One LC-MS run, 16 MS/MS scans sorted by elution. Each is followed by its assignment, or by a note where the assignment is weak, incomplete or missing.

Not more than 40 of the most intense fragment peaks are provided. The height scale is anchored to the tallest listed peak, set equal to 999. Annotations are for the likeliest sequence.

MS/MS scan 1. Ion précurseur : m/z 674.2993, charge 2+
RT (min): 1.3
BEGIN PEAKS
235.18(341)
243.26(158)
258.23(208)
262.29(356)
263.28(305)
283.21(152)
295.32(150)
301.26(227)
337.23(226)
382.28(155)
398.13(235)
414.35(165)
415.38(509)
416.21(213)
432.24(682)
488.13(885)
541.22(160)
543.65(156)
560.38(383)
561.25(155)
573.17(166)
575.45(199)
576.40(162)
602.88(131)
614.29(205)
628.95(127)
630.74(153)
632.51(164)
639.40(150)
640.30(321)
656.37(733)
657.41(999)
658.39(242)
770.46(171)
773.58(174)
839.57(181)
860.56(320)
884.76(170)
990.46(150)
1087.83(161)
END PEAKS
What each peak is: none made
ID: not identified
Precursor neutral mass: 1346.584 Da

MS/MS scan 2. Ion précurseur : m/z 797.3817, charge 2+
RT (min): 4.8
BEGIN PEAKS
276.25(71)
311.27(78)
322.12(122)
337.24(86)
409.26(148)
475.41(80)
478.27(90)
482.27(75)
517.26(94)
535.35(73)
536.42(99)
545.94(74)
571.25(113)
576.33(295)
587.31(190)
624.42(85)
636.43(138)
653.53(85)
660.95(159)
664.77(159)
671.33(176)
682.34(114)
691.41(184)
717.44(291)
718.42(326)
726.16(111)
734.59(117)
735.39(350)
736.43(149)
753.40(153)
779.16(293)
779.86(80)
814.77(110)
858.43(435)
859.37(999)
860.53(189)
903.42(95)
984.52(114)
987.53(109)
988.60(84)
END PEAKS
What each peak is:
276.25	y2
475.41	y4
478.27	a5
576.33	y5
691.41	y6
717.44	b7-H2O
718.42	b7-NH3
735.39	b7
736.43	b7 iso1
859.37	y8
860.53	y8 iso1
903.42	b9
987.53	y9
988.60	y9 iso1
ID: ISSM[+15.9949]ATQPAN[+0.9840]TQATR (prob. 95%)
Protein: Sperm equatorial segment protein 1 (Spesp1, Q9D5A0)
Precursor neutral mass: 1592.749 Da

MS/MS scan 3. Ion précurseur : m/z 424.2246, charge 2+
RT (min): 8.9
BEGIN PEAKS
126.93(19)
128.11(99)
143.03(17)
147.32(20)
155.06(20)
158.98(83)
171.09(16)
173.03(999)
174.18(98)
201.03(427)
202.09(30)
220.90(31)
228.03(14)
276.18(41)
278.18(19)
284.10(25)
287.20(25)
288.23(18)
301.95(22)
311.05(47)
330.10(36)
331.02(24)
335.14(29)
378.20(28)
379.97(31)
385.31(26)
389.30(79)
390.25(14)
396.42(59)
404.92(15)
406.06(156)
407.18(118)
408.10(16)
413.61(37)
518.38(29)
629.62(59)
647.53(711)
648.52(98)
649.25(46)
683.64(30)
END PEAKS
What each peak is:
147.32	y1
173.03	a2
201.03	b2
276.18	y2
330.10	b3
389.30	y3
390.25	y3 iso1
518.38	y4
647.53	y5
648.52	y5 iso1
ID: LSEEIEK (prob. 35%); SLEIEEK (prob. 20%)
Another sequence also explains some of the peaks.
Precursor neutral mass: 846.435 Da

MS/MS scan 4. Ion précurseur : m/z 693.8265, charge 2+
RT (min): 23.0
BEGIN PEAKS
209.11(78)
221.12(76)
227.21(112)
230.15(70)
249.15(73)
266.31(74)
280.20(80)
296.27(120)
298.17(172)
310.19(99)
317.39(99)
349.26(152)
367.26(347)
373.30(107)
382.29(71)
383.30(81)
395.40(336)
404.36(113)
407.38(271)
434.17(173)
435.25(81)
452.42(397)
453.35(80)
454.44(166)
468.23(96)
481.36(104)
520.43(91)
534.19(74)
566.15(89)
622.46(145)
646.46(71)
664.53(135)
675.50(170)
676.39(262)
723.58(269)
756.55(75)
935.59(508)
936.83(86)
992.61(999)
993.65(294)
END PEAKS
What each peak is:
230.15	a3
317.39	y3
367.26	a4
383.30	b8^2
395.40	b4
404.36	y4
452.42	b5
453.35	b5 iso1
622.46	y6
646.46	b7-H2O
664.53	b7
723.58	y7
935.59	y9
992.61	y10
993.65	y10 iso1
ID: N[+0.9840]AAHGPDTFASAAR (prob. 70%)
Precursor neutral mass: 1385.638 Da

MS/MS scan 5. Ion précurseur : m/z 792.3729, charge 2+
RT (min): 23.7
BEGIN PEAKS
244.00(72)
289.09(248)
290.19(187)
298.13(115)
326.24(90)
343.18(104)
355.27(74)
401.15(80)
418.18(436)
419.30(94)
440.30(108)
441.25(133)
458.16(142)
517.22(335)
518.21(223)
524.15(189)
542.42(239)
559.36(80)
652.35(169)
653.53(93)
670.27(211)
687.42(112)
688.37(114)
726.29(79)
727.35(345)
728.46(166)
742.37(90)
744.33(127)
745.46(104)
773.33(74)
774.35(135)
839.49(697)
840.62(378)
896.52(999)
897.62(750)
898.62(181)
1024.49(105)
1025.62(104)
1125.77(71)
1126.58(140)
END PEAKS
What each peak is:
244.00	b2
289.09	y2
326.24	b3-NH3
343.18	b3
401.15	y3-NH3
418.18	y3
419.30	y3 iso1
440.30	b4-H2O
441.25	b4-NH3
458.16	b4
517.22	y4
559.36	b5
670.27	b6-NH3
687.42	b6
726.29	b7-H2O
742.37	y6
744.33	b7
839.49	y7
840.62	y7 iso1
896.52	y8
1024.49	y9
1125.77	y10
ID: QDVDTQGPPQVENR with an M+1 precursor (prob. 55%); QDVDTQGPPQ[+0.9840]VENR (prob. 15%); QDVDTQGPPQVEN[+0.9840]R (prob. 10%); QDVDTQ[+0.9840]GPPQVENR (prob. 10%)
Protein: Ciliary microtubule inner protein 2A (Cimip2a, Q9D4K5)
Precursor neutral mass: 1582.731 Da (M+1 peak)

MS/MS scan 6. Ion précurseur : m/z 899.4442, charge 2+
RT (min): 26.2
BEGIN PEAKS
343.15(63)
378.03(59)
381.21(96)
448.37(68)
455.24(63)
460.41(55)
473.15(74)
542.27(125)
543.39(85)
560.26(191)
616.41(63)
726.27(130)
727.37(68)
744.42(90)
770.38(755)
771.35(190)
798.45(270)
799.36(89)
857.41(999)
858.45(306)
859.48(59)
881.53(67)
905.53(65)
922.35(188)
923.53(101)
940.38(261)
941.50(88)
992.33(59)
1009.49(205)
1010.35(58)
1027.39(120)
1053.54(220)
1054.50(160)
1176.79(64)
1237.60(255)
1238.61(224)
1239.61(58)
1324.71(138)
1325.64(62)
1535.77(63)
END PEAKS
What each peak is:
343.15	y3-H2O
448.37	y4
455.24	b5-H2O
473.15	b5
542.27	b6-H2O
560.26	b6
616.41	y6
726.27	b8-H2O
744.42	b8
770.38	y8
771.35	y8 iso1
857.41	y9
858.45	y9 iso1
922.35	b10-H2O
923.53	b10-H2O iso1
940.38	b10
941.50	b10 iso1
1009.49	b11-H2O
1027.39	b11
1053.54	y11
1054.50	y11 iso1
1237.60	y13
1238.61	y13 iso1
1324.71	y14
1325.64	y14 iso1
1535.77	b17
ID: ATN[+0.9840]GQSPSPVSPGPASVSR with an M+1 precursor (prob. 85%)
Protein: Receptor accessory protein 6 (Reep6, D3YTR1)
Precursor neutral mass: 1796.874 Da (M+1 peak)

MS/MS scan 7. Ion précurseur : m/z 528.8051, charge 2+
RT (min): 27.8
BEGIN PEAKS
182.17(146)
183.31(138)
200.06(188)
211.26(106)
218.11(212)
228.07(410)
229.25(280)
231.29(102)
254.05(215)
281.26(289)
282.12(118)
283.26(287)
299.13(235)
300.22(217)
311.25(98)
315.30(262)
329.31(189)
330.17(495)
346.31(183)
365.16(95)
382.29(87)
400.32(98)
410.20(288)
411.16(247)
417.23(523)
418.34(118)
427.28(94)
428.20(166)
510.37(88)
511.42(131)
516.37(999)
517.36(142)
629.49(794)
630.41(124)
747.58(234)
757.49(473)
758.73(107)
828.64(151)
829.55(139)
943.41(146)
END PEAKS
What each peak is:
200.06	a2 or y2-H2O
211.26	b2-NH3
218.11	y2
228.07	b2
281.26	b3-H2O
299.13	b3
315.30	y6^2
346.31	y3
400.32	a4 or y4-NH3
410.20	b4-H2O
417.23	y4
418.34	y4 iso1
428.20	b4
516.37	y5
517.36	y5 iso1
629.49	y6
630.41	y6 iso1
943.41	y9
ID: INAQ[+0.9840]IVAQAK (prob. 55%); IN[+0.9840]AQIVAQAK (prob. 40%)
Positional isomers that this scan does not fully resolve.
Protein: Phosphoglycerate kinase 2 (Pgk2, P09041)
Precursor neutral mass: 1055.596 Da

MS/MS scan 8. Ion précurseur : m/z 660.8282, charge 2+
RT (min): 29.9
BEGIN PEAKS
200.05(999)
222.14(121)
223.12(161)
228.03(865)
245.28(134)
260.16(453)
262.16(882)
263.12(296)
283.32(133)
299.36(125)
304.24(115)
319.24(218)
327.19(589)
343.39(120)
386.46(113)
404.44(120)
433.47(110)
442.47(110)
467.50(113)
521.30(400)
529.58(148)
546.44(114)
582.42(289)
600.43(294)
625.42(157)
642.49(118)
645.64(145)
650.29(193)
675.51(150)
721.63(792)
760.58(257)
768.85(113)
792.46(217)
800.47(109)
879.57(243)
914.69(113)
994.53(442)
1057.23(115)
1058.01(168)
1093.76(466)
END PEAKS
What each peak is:
200.05	a2
228.03	b2
260.16	y2
299.36	a3
327.19	b3
442.47	b4
521.30	y4
529.58	b5
582.42	b6-H2O
600.43	b6
650.29	y5
721.63	y6
792.46	y7
800.47	b8
879.57	y8
914.69	b9
994.53	y9
1093.76	y10
ID: NIVDSAAENM[+15.9949]IK (prob. 99%)
Protein: Succinate--CoA ligase [ADP-forming] subunit beta, mitochondrial (Sucla2, Q9Z2I9)
Precursor neutral mass: 1319.642 Da

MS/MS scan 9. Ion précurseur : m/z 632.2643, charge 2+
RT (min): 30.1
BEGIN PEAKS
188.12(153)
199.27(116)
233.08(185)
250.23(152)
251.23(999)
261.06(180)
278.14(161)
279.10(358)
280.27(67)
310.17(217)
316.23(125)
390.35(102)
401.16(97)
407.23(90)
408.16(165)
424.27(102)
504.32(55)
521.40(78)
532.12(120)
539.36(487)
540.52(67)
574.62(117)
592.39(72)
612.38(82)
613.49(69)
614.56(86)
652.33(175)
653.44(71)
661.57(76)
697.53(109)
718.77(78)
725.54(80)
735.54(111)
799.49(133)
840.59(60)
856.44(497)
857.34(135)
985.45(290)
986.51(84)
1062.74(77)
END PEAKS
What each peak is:
251.23	a2
261.06	b2-H2O
279.10	b2
310.17	y2
407.23	y3-NH3
408.16	b3
424.27	y3
521.40	y4-H2O
539.36	y4
540.52	y4 iso1
652.33	y5
653.44	y5 iso1
799.49	y6
856.44	y7
857.34	y7 iso1
985.45	y8
986.51	y8 iso1
ID: N[+0.9840]YEGM[+15.9949]IDNYK (prob. 98%)
Protein: Outer dense fiber protein 2 (Odf2, A3KGV1)
Precursor neutral mass: 1262.514 Da

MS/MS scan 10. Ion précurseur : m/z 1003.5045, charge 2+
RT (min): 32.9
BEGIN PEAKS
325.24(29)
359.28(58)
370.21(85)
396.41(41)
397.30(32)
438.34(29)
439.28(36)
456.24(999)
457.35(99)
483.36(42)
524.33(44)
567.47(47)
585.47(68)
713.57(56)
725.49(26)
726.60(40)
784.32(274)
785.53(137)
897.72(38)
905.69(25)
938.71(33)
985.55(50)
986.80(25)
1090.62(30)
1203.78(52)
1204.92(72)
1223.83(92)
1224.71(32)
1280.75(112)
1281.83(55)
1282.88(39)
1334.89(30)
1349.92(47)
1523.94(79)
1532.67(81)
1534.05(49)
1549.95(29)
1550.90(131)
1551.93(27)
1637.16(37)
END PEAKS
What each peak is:
359.28	y3
370.21	b4
438.34	y4-H2O
439.28	y4-NH3
456.24	y4
457.35	y4 iso1
483.36	b5
567.47	y5-H2O
585.47	y5
713.57	y6
726.60	b7
784.32	y7
897.72	y8
1223.83	y11
1224.71	y11 iso1
1280.75	y12
1281.83	y12 iso1
1523.94	y14
1532.67	b15-H2O
1550.90	b15
1551.93	b15 iso1
ID: SNPAIN[+0.9840]QGPQTIAQEPPSR (prob. 35%); SNPAINQ[+0.9840]GPQTIAQEPPSR (prob. 30%); SNPAINQGPQ[+0.9840]TIAQEPPSR (prob. 20%)
Positional isomers that this scan does not fully resolve.
Protein: Uncharacterized protein NG8 (NG8, O70357)
Precursor neutral mass: 2004.994 Da

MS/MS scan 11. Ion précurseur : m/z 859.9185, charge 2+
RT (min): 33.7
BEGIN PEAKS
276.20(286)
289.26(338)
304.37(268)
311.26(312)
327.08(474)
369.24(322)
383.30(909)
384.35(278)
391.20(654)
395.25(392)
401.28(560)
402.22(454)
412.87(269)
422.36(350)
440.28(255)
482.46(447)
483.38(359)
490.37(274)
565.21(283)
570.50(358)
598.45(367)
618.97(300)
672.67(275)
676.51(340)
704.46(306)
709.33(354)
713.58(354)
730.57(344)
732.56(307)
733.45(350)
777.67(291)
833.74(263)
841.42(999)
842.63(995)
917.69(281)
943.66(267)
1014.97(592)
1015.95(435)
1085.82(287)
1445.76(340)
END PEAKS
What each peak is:
304.37	y2
383.30	b3
384.35	b3 iso1
391.20	y3
412.87	y7-H2O^2
490.37	y4
676.51	a6
704.46	b6
943.66	y8
1085.82	y10
ID: WPVSYAATHSQVSER with an M+1 precursor (prob. 85%)
Protein: Sperm microtubule associated protein 2-like (Spmap2l, Q9DA15)
Precursor neutral mass: 1717.822 Da (M+1 peak)

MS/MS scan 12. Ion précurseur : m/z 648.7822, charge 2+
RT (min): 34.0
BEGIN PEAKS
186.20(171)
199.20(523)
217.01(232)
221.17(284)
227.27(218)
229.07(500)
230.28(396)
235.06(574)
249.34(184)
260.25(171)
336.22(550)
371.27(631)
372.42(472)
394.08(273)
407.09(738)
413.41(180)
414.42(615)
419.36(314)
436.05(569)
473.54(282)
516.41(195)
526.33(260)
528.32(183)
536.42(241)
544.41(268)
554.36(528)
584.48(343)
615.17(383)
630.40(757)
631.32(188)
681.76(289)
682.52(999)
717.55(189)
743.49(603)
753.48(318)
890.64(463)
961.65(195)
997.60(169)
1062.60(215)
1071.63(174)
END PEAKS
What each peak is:
229.07	b2
235.06	y2
336.22	y3
407.09	y4
473.54	b4
516.41	a5
526.33	b5-H2O
536.42	y5-H2O
544.41	b5
554.36	y5
615.17	b6
682.52	y6
743.49	b7
753.48	y7
890.64	b8
961.65	b9
1062.60	b10
ID: EVEDAAQFATTD (prob. 99%)
Protein: Pyruvate dehydrogenase E1 component subunit alpha, testis-specific form, mitochondrial (Pdha2, P35487)
Precursor neutral mass: 1295.550 Da

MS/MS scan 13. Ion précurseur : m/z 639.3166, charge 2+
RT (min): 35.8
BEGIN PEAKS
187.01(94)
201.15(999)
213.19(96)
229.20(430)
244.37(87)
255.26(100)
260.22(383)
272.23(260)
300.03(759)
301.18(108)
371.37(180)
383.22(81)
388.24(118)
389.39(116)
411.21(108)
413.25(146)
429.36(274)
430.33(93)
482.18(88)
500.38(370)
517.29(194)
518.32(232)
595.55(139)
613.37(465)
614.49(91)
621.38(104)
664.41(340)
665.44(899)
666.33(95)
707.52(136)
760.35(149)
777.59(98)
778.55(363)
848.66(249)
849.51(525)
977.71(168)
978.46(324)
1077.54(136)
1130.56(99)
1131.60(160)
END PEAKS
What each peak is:
201.15	b2
260.22	y2
272.23	a3
300.03	b3
371.37	y3-H2O
411.21	b4-H2O
429.36	b4
430.33	b4 iso1
482.18	b5-H2O
500.38	b5
518.32	y4
613.37	b6
614.49	b6 iso1
665.44	y5
666.33	y5 iso1
760.35	b7
778.55	y6
849.51	y7
978.46	y8
1077.54	y9
1131.60	b10
ID: AEVEAIM[+15.9949]EQ[+0.9840]LK (prob. 95%)
Precursor neutral mass: 1276.619 Da

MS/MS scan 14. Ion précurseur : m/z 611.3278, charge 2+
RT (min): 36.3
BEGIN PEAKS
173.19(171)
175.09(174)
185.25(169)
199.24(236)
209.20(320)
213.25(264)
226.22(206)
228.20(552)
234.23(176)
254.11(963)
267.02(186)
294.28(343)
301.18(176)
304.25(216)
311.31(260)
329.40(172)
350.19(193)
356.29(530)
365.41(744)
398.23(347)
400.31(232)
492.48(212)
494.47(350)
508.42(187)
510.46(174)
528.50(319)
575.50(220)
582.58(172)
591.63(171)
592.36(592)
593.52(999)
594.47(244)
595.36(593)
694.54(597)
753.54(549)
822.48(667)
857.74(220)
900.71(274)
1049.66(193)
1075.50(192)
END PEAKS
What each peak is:
173.19	b2
294.28	y2
365.41	y3
400.31	b4
494.47	y4
510.46	b5-H2O
528.50	b5
595.36	y5
694.54	y6
822.48	y7
857.74	b8
1049.66	y9
1075.50	b10
ID: ATVQQVTEAFK (prob. 99%)
Protein: Succinate--CoA ligase [ADP-forming] subunit beta, mitochondrial (Sucla2, Q9Z2I9)
Precursor neutral mass: 1220.641 Da

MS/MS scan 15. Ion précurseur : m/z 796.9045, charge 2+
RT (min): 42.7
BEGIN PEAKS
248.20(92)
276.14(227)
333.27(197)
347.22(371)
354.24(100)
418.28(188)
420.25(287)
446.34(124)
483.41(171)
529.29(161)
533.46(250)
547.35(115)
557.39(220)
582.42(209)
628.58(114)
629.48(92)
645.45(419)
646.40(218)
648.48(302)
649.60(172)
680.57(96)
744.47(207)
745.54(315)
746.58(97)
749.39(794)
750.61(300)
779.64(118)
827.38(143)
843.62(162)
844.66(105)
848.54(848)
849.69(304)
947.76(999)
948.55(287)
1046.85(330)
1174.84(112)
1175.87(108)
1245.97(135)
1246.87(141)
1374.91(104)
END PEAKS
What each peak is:
248.20	a3
276.14	b3
333.27	y3
347.22	b4
418.28	b5
420.25	y4
529.29	b6-H2O
533.46	y5
547.35	b6
648.48	y6
745.54	b8
746.58	b8 iso1
749.39	y7
827.38	b9-NH3
848.54	y8
849.69	y8 iso1
947.76	y9
1046.85	y10
1246.87	y12
1374.91	y14
ID: AM[+15.9949]GAAQ[+0.9840]VVVTDLSASR (prob. 98%)
Protein: Sorbitol dehydrogenase (Sord, Q64442)
Precursor neutral mass: 1591.794 Da

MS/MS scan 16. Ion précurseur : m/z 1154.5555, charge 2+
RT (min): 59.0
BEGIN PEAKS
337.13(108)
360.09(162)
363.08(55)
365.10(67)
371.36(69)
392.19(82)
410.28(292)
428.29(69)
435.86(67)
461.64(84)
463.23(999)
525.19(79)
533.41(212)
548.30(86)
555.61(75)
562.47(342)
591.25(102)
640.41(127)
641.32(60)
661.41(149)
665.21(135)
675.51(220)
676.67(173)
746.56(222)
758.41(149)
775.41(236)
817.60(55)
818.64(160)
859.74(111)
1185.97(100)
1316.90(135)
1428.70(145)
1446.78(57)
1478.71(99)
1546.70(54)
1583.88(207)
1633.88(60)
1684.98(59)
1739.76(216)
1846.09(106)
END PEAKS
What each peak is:
337.13	a3
365.10	b3
463.23	y5
562.47	y6
591.25	b6-NH3
661.41	b7-H2O
675.51	y7
746.56	y8
775.41	b8-NH3
817.60	y9
1316.90	y13
1428.70	y14-NH3
1633.88	b16
1846.09	b18
ID: YSNN[+0.9840]GAALAELEEQAALVGSGSR (prob. 80%); YSN[+0.9840]NGAALAELEEQAALVGSGSR (prob. 10%)
Positional isomers that this scan does not fully resolve.
Protein: A-kinase anchor protein 4 (Akap4, Q60662)
Precursor neutral mass: 2307.096 Da

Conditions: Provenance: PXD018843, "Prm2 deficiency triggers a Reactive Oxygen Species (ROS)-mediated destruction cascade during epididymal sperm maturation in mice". Sample organism: Mus musculus. Peptides were produced with trypsin as the protease. The mass spectrometer used was LTQ Orbitrap Elite, with CID as the fragmentation method. Expect fragment mass errors of up to 0.5 m/z.